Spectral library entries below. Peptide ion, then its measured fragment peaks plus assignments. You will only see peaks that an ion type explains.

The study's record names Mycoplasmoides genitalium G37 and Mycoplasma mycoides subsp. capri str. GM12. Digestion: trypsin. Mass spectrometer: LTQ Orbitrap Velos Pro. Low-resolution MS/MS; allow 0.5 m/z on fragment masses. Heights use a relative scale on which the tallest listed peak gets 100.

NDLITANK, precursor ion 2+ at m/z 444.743
(230.11,31)[b2]  (244.17,25)[y2-17]
(343.20,71)[b3]  (428.31,24)[a4]
(433.30,70)[y4]  (456.33,21)[b4]
(546.43,91)[y5]  (547.41,18)[y5 M+1]
(659.56,100)[y6]  (660.54,32)[y6 M+1]
Match probability: 99%

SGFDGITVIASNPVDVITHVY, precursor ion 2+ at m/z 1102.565
(577.42,11)[b6]  (632.51,10)[y5]
(731.64,13)[y6]  (759.63,26)[b8-18]
(760.62,10)[b8-18 M+1]  (777.72,18)[b8]
(846.68,19)[y7]  (872.74,20)[b9-18]
(890.80,29)[b9]  (943.89,14)[b10-18]
(961.90,30)[b10]  (963.04,19)[b10 M+1]
(1030.82,15)[b11-18 or y19^2]  (1042.90,87)[y9]
(1043.93,31)[y9 M+1]  (1048.90,11)[b11]
(1144.92,10)[b12-18]  (1145.85,15)[b12-17]
(1156.99,46)[y10]  (1158.05,13)[y10 M+1]
(1162.86,13)[b12]  (1244.01,73)[y11]
(1244.96,25)[y11 M+1]  (1315.10,100)[y12]
(1316.18,43)[y12 M+1]
Match probability: 99%

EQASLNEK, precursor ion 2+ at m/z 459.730
(240.05,18)[b2-18]  (311.09,34)[b3-18]
(390.22,54)[y3]  (391.19,11)[y3 M+1]
(398.12,24)[b4-18]  (416.09,15)[b4]
(450.90,100)[precursor-18^2]  (503.31,49)[y4]
(511.25,25)[b5-18]  (590.32,57)[y5]
(591.43,15)[y5 M+1]  (625.25,8)[b6-18]
(661.43,51)[y6]
Match probability: 99%